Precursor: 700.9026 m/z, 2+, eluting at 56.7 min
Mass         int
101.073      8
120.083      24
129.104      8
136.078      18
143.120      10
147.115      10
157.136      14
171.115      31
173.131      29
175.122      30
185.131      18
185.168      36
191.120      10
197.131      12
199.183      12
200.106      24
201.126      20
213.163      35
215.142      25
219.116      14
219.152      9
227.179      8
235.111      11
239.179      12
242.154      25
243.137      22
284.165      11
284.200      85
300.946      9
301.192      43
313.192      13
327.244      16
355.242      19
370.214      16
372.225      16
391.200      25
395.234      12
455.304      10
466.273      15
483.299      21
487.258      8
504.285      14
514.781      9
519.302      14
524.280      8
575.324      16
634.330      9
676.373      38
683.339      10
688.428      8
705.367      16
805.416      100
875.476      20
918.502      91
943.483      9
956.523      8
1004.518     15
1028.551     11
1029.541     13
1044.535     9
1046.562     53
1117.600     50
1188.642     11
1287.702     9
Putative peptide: IGLAQIETAISER, probability 0.99
Mods: none | Elemental formula: C60H105N17O21 | Calculated monoisotopic mass: 1399.7671 Da | Precursor error: +16.8 ppm | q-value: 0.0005 | Protein: Copper chaperone (copZ, A0A1D2K511) | Species: Brochothrix thermosphacta | Precursor neutral mass: 1399.791 Da
Fragment ions: y(1) = 175.122, y(3) = 391.200, y(4) = 504.285, y(5) = 575.324, y(6) = 676.373, y(7) = 805.416, y(8) = 918.502, y(9) = 1046.562, y(10) = 1117.600, y(12) = 1287.702, b(2) = 171.115, b(3) = 284.200, b(4) = 355.242, b(5) = 483.299, y(4)-17 = 487.258, y(9)-18 = 1028.551, y(9)-17 = 1029.541, y(9)-18^2 = 514.781, b(5)-17 = 466.273, a(2) = 143.120, a(4) = 327.244, a(5) = 455.304, int. LA-28 = 157.136, int. IS-28 = 173.131, int. LA = 185.131, int. AQ = 200.106, int. IS = 201.126, int. IE-28 = 215.142, int. QI = 242.154, int. IE = 243.137, int. LAQ = 313.192, int. GLAQ = 370.214, imm(Q) = 101.073

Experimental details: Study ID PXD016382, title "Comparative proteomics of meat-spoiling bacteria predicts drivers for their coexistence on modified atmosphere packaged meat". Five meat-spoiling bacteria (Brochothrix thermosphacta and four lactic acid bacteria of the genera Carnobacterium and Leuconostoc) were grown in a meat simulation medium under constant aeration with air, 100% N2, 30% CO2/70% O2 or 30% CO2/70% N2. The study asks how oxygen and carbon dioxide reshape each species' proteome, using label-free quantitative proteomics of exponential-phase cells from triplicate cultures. Sample details: material: bacterial cells; medium: meat simulation medium; time: exponential growth phase. Protease for the digest: trypsin. Instrument: Q Exactive HF-X; fragmentation: HCD.